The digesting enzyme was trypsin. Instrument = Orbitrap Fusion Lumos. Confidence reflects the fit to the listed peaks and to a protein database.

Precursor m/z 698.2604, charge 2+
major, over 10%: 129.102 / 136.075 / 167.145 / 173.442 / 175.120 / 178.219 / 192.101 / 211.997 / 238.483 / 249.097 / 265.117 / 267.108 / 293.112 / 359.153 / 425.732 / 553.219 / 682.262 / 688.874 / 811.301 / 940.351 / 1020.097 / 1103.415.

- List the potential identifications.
  EYYEEESC(+57.02)MR, high, 99%

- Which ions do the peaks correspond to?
  175.120 is y1, 553.219 is y4, 682.262 is y5, 811.301 is y6, 940.351 is y7, 1103.415 is y8, 293.112 is b2, 265.117 is a2, 136.075 is Y immonium

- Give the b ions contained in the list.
  b2.

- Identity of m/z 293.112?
  m/z 293.112 is b2: the first 2 residues (EY), charge 1+.

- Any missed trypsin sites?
  Zero.

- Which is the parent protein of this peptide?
  Monoacylglycerol lipase ABHD2 (ABHD2, P08910), residues 319 to 328.